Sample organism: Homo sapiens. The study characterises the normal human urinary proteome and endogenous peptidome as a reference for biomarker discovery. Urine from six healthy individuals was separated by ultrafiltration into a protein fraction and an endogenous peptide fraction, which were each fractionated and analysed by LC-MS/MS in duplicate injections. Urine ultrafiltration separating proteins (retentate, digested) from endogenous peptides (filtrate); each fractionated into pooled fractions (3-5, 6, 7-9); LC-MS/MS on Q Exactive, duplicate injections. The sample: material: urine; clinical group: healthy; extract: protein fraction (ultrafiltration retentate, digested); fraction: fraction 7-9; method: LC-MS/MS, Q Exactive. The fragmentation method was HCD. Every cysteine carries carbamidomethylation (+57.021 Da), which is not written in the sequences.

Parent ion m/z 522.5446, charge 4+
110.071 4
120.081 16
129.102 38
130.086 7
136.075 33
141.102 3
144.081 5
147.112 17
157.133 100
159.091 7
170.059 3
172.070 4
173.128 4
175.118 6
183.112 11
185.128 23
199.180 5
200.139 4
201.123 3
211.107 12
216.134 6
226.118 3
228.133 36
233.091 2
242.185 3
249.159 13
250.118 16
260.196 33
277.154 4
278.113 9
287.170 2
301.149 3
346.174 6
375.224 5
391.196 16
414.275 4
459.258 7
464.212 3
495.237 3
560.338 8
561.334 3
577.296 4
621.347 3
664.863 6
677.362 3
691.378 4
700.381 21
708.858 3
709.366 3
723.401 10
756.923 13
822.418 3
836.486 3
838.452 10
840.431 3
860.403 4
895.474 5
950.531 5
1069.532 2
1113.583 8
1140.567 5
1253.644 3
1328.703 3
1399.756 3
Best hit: AILNYIASKYNLYGKDIK
Confidence: very strong, 99%
Modifications: none; Elemental formula: C98H155N23O27; Theoretical neutral mass: 2086.1463 Da; Mass error: +1.4 ppm; Matched intensity: 76%; Backbone bonds with an ion: 15 of 17
Peak identities: 129.102 (y1-H2O); 130.086 (y1-NH3); 136.075 (imm. Y); 147.112 (y1); 157.133 (a2); 185.128 (b2); 200.139 (int LN-CO); 216.134 (int SK); 228.133 (int LN); 242.185 (y2-H2O); 249.159 (int YI-CO); 250.118 (int NY-CO); 260.196 (y2); 277.154 (int YI); 278.113 (int NY); 287.170 (int ASK); 301.149 (int GKD); 375.224 (y3); 391.196 (int LNY); 464.212 (int YGKD); 560.338 (y5); 621.347 (y10^2); 664.863 (y11^2); 691.378 (y12-H2O^2); 700.381 (y12^2); 723.401 (y6); 756.923 (y13^2); 836.486 (y7); 838.452 (y14^2); 895.474 (y15^2); 950.531 (y8); 1113.583 (y9); 1399.756 (y12)